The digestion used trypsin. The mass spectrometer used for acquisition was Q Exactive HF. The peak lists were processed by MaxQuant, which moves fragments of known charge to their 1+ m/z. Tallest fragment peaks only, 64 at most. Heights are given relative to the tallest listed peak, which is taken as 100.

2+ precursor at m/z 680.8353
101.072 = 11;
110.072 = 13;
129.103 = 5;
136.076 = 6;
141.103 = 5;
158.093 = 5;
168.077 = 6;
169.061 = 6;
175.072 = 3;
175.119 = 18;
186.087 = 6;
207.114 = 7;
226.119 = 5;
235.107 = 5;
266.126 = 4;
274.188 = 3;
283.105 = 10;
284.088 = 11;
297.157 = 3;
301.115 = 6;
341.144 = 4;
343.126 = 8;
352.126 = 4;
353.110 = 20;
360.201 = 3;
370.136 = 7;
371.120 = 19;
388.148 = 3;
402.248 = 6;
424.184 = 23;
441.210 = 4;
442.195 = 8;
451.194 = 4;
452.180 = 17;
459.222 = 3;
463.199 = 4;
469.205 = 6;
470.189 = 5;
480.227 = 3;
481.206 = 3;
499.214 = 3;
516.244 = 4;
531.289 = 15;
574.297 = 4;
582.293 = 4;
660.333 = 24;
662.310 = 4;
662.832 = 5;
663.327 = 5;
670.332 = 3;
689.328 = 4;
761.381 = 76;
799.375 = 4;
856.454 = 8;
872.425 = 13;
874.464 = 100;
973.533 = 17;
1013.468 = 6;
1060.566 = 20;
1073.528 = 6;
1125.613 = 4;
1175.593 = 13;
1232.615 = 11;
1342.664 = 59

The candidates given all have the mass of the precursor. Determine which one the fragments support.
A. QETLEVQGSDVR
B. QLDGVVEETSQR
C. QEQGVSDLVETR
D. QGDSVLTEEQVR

D (QGDSVLTEEQVR).

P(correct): 90%
Peak annotations:
175.119	y1
274.188	y2
402.248	y3
531.289	y4
660.333	y5
761.381	y6
874.464	y7
973.533	y8
1060.566	y9
1175.593	y10
1232.615	y11
186.087	b2
301.115	b3
388.148	b4
856.454	y7-H2O
168.077	b2-H2O
169.061	b2-NH3
283.105	b3-H2O
284.088	b3-NH3
370.136	b4-H2O
371.120	b4-NH3
469.205	b5-H2O
470.189	b5-NH3
582.293	b6-H2O
101.072	a1
158.093	a2